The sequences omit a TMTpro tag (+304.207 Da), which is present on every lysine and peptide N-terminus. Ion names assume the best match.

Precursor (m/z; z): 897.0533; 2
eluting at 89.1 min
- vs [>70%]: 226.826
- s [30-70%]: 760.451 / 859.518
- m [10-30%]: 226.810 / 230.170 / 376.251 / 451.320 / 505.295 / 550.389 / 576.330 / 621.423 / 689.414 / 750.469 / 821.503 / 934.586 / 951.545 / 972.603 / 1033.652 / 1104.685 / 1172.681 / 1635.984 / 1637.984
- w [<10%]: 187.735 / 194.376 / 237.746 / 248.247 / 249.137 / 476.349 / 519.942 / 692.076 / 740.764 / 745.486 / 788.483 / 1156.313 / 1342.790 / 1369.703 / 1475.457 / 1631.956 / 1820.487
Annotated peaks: 451.320 y1 +K | 550.389 y2 +V | 621.423 y3 +A | 750.469 y4 +E | 821.503 y5 +A | 934.586 y6 +I | 1033.652 y7 +V | 1104.685 y8 +A | 376.251 b1 +A | 505.295 b2 +E | 576.330 b3 +A | 689.414 b4 +L | 760.451 b5 +A | 859.518 b6 +V | 972.603 b7 +I | 1172.681 b9 +AE | 1342.790 b11 +AV
Putative peptide: AEALAVIAEAVK, 0.99
Modified residues: only the fixed ones
Monoisotopic mass: 1792.0955 Da
Precursor mass error: -1.9 ppm
Intensity explained: 55%
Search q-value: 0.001
Precursor neutral mass: 1792.092 Da

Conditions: The protease used was trypsin. The experiment used Orbitrap Fusion Lumos as its mass spectrometer.